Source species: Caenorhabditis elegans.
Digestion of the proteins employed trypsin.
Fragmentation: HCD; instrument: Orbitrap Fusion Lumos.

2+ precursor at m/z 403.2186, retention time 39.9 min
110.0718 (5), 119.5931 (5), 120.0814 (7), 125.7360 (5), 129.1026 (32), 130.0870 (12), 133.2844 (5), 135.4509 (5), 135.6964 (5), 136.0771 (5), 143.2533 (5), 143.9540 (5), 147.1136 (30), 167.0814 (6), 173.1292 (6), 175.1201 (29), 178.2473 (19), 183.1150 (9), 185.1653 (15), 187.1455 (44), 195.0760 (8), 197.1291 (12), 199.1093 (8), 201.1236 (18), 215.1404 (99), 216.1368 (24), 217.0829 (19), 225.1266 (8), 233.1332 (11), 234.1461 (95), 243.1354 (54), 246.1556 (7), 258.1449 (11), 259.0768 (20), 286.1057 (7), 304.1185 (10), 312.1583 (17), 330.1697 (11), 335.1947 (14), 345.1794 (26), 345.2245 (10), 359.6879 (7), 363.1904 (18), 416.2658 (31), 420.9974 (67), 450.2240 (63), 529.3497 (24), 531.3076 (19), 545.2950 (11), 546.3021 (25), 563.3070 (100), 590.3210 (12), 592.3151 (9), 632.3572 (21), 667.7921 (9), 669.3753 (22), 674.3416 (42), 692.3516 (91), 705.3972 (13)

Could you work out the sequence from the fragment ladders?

Precursor m/z 403.2186 at 2+ works out to 804.423 Da neutral mass.

Here is the y series, read from the C-terminus and starting from water plus a proton (19.018):
y1 147.1136: +128.0958 = K
y2 234.1461: +87.0325 = S
y3 363.1904: +129.0443 = E
y4 450.2240: +87.0336 = S
y5 563.3070: +113.0830 = L/I
y6 692.3516: +129.0446 = E
The gap from the last y ion to the whole peptide (MH+) is 113.08, which corresponds to L/I

Peptide: IELSESK | calculated mass: 804.423 Da. The masses do not tell L from I, so that choice is not read from the ladders.

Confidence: very strong
Assignments:
y1	147.1136
y2	234.1461
y3	363.1904
y4	450.2240
y5	563.3070
y6	692.3516
b2	243.1354
y1-H2O	129.1026
y1-NH3	130.0870
y2-H2O	216.1368
y3-H2O	345.1794
y5-H2O	545.2950
y6-H2O	674.3416
b2-H2O	225.1266
a2	215.1404
internal-LS-CO	173.1292
internal-LS-H2O	183.1150
internal-LS	201.1236
internal-SE	217.0829
internal-SES-H2O	286.1057
internal-SES	304.1185
internal-ELS-H2O	312.1583
internal-ELS	330.1697